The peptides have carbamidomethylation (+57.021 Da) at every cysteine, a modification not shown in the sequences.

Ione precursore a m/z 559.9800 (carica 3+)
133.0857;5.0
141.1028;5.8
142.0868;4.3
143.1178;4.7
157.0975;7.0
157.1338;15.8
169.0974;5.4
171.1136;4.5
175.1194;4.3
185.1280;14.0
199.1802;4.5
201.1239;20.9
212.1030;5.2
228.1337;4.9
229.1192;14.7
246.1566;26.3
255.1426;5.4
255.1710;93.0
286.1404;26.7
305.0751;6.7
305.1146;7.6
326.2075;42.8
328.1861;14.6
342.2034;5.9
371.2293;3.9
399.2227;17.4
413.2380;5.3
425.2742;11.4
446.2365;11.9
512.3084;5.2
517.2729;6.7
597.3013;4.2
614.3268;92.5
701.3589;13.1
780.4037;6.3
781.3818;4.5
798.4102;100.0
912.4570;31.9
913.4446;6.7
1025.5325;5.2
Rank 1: [+42.0106]-VLAVDLLNPSPAAEAR
Estimated confidence: very strong, 99%
PTMs: acetylation on the N-terminus | Theoretical neutral mass: 1676.9097 Da | Share of listed intensity explained: 92% | Bond coverage: 13 of 15 | Organism: Sordaria macrospora | Order taken from the database: D5-L6, A13-E14
Fragment ions:
| m/z | ion |
|---|---|
| 141.1028 | internal-PA-CO |
| 142.0868 | b1 |
| 143.1178 | internal-AV-CO |
| 157.1338 | internal-LA-CO |
| 169.0974 | internal-PA |
| 171.1136 | internal-AV |
| 175.1194 | y1 |
| 185.1280 | internal-LA |
| 201.1239 | internal-DL-CO |
| 212.1030 | internal-NP |
| 228.1337 | internal-LN |
| 229.1192 | internal-DL |
| 246.1566 | y2 |
| 255.1710 | b2 |
| 286.1404 | internal-AVD |
| 326.2075 | b3 |
| 328.1861 | internal-VDL |
| 342.2034 | internal-DLL |
| 399.2227 | internal-LAVD |
| 425.2742 | b4 |
| 446.2365 | y4 |
| 517.2729 | y5 |
| 597.3013 | y6-NH3 |
| 614.3268 | y6 |
| 701.3589 | y7 |
| 780.4037 | y8-H2O |
| 781.3818 | y8-NH3 |
| 798.4102 | y8 |
| 912.4570 | y9 |
| 1025.5325 | y10 |

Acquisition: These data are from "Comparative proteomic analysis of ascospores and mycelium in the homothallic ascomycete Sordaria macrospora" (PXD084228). Source organism: Sordaria macrospora. Experimental condition: genotype: wild type; medium: SWG medium. The proteins had been digested by trypsin. MS instrument: Q Exactive HF | fragmentation: HCD.